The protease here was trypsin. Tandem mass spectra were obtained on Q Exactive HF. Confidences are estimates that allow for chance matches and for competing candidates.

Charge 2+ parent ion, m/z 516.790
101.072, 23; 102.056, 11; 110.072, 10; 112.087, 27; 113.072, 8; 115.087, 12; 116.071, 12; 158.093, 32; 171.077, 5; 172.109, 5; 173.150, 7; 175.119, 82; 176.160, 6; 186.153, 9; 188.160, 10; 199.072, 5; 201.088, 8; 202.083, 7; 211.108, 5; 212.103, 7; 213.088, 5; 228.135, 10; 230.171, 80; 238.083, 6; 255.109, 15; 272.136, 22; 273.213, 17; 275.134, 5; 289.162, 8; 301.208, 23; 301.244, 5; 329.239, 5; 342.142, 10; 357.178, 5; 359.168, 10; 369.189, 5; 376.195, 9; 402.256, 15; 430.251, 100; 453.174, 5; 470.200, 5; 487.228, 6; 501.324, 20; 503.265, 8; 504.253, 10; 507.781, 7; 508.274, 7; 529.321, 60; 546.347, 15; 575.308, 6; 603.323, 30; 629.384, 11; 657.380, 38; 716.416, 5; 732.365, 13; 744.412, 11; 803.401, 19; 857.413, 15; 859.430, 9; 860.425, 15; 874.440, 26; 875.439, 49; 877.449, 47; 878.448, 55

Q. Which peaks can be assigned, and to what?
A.
  101.072 immonium Q
  102.056 immonium E
  112.087 immonium R-NH3
  158.093 y1-NH3
  175.119 y1
  202.083 int(SN)
  228.135 int(VQ)
  230.171 tag ion
  272.136 y2-NH3
  273.213 a1
  289.162 y2
  301.208 b1
  357.178 int(EVQ)
  359.168 y3-NH3
  376.195 y3
  402.256 a2
  430.251 b2
  487.228 y4-NH3
  501.324 a3
  504.253 y4
  507.781 p-H2O 2+
  508.274 p-NH3 2+
  529.321 b3
  603.323 y5
  629.384 a4
  657.380 b4
  716.416 a5
  732.365 y6
  744.412 b5

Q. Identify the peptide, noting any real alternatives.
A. (+229.16)-AEVQSNR
Match confidence: 0.90

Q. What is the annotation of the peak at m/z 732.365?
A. At m/z 732.365 the ion is y6, which denotes the last 6 residues (EVQSNR), charge 1+.

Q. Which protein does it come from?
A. Signal transducer and activator of transcription 5A (Stat5a, P42230), residues 517 to 523; number of other genes with the same peptide: 1.

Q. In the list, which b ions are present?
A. b1, b2, b3, b4 and b5.

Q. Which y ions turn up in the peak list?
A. y1, y2, y3, y4, y5 and y6.